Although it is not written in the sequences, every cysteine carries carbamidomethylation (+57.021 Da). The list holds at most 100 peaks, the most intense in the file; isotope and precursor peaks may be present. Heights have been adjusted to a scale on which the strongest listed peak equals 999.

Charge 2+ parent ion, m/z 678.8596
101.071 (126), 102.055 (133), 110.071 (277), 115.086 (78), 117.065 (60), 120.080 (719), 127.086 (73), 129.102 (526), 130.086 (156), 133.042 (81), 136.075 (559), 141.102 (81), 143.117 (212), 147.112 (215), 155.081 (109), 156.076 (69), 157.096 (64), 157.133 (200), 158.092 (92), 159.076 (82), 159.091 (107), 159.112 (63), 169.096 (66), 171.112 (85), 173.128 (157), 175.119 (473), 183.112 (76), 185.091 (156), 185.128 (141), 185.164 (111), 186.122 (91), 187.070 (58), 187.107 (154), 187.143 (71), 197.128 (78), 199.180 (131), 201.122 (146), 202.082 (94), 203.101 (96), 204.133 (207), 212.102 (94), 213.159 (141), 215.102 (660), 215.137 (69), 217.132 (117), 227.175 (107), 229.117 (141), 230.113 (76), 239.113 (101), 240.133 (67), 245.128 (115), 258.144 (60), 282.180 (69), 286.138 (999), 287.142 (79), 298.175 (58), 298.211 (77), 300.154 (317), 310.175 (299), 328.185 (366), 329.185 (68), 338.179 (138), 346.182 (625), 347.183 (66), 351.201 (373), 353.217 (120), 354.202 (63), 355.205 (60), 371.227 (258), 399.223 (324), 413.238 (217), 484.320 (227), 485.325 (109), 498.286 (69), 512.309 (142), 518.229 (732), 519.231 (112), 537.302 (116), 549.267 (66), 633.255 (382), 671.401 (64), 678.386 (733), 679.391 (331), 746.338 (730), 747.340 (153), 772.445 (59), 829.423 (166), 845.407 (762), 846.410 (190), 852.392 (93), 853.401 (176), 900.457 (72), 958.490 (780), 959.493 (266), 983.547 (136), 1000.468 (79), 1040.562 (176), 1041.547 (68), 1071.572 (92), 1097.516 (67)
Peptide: VDAILVLDGDGNR (confident)
Modified residues: none
Molecular formula: C57H97N17O21
Explained intensity: 46%
Backbone bonds with an ion: 9 of 12
Protein match: Coatomer subunit zeta (PTTT1_LOCUS42870, A0A8J9SEQ5)
Position in protein: 3-15
Organism: Phaeodactylum tricornutum
Observed mass: 1355.705 Da
What each peak is:
m/z 175.119: y1 +R
m/z 346.182: y3 +GN
m/z 518.229: y5 +GD
m/z 633.255: y6 +D
m/z 746.338: y7 +L
m/z 845.407: y8 +V
m/z 958.490: y9 +L
m/z 1071.572: y10 +I
m/z 215.102: b2 +VD
m/z 286.138: b3 +A
m/z 399.223: b4 +I
m/z 512.309: b5 +L
m/z 158.092: y1-NH3
m/z 187.107: a2
m/z 258.144: a3
m/z 371.227: a4
m/z 298.211: internal AIL
m/z 300.154: internal DAI
m/z 328.185: internal VLD
m/z 413.238: internal DAIL
m/z 287.142: b3 13C
m/z 347.183: y3 13C
m/z 519.231: y5 13C
m/z 747.340: y7 13C
m/z 846.410: y8 13C
m/z 959.493: y9 13C

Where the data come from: Sample organism: Phaeodactylum tricornutum. Proteins were digested with trypsin. Instrument used: Q Exactive Plus.